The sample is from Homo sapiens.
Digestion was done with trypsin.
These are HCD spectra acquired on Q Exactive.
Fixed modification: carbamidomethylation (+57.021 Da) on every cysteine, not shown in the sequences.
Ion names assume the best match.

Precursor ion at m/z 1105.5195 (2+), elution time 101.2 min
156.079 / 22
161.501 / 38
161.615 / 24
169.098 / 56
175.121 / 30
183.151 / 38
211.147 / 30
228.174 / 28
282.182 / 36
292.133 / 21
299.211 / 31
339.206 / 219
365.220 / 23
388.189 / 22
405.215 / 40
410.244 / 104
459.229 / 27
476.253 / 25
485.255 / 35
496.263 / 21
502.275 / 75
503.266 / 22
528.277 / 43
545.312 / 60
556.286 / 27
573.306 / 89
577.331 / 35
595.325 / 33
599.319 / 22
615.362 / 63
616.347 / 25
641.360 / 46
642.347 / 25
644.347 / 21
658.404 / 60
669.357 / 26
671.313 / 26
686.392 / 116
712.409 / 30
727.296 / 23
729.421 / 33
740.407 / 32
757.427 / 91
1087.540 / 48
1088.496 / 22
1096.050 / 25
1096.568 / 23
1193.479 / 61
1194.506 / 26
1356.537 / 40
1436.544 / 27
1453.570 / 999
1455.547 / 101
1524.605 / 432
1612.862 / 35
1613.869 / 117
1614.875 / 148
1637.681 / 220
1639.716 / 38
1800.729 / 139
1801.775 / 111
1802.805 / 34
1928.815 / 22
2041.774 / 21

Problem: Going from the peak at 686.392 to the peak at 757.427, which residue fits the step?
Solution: The observed gap, 71.035, agrees with the residue mass of alanine (A), 71.037.

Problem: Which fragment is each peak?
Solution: 175.121: y1, 485.255: y3, 671.313: y5, 1193.479: y10, 1356.537: y11, 1453.570: y12, 727.296: y12++, 1524.605: y13, 1637.681: y14, 1928.815: y16, 169.098: b2, 282.182: b3, 410.244: b4, 573.306: b5, 686.392: b6, 757.427: b7, 1436.544: y12-NH3, 556.286: b5-NH3, 669.357: b6-NH3, 740.407: b7-NH3, 1087.540: b10-NH3, 545.312: a5, 339.206: int(PLQ), 405.215: int(LQY), 476.253: int(QYLA)

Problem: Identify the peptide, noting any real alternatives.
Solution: {"APLQYLAPYSGCSMGEYFR": 0.99}

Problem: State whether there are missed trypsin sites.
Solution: No.